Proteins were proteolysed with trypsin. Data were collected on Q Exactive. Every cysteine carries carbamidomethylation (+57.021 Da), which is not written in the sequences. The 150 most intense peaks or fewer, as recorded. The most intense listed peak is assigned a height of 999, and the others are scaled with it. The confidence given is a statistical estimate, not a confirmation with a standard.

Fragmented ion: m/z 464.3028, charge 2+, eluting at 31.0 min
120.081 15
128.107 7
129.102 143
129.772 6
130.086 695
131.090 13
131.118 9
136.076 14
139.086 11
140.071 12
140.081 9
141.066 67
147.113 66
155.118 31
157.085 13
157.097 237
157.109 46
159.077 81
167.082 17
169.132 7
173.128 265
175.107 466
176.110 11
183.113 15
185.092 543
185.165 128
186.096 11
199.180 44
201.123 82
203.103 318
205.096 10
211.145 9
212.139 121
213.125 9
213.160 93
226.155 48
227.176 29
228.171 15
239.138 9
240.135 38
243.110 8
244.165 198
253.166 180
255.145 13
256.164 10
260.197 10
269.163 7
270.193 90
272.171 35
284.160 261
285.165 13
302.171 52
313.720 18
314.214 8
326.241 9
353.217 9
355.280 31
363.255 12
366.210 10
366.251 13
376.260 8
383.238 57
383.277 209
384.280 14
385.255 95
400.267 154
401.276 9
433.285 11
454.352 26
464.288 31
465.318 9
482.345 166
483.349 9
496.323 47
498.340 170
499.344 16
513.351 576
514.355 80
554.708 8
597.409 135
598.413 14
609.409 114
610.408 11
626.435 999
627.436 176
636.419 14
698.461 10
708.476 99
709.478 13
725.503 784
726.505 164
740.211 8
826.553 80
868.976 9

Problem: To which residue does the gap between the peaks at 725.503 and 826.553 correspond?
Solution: Between the peaks lies a gap of 101.050, matching threonine (T), for which the residue mass is 101.048.

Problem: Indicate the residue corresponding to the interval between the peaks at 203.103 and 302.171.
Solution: For a gap of 99.068, the match is valine (V), with residue mass 99.068.

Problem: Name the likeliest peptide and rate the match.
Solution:
#1 TTVLIRPK (99%)

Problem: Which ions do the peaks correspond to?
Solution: 147.113 (y1) | 244.165 (y2) | 400.267 (y3) | 513.351 (y4) | 626.435 (y5) | 313.720 (y5^2) | 725.503 (y6) | 363.255 (y6^2) | 826.553 (y7) | 203.103 (b2) | 302.171 (b3) | 129.102 (y1-H2O) | 130.086 (y1-NH3) | 226.155 (y2-H2O) | 383.238 (y3-NH3) | 496.323 (y4-NH3) | 609.409 (y5-NH3) | 708.476 (y6-NH3) | 185.092 (b2-H2O) | 284.160 (b3-H2O) | 175.107 (a2) | 173.128 (int. TV-CO) | 183.113 (int. TV-H2O) | 185.165 (int. VL-CO) | 199.180 (int. LI-CO) | 201.123 (int. TV) | 213.160 (int. VL) | 227.176 (int. LI) | 270.193 (int. IR) | 326.241 (int. VLI) | 383.277 (int. LIR) | 482.345 (int. VLIR) | 131.090 (y1-NH3 isotope) | 176.110 (a2 isotope) | 186.096 (b2-H2O isotope) | 285.165 (b3-H2O isotope) | 384.280 (int. LIR isotope) | 483.349 (int. VLIR isotope) | 514.355 (y4 isotope) | 610.408 (y5-NH3 isotope) | 627.436 (y5 isotope) | 709.478 (y6-NH3 isotope) | 726.505 (y6 isotope)

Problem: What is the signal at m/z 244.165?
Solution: The peak at m/z 244.165 is the ion y2, which here means the last 2 residues (PK), charge 1+.

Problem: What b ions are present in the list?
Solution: b2 and b3.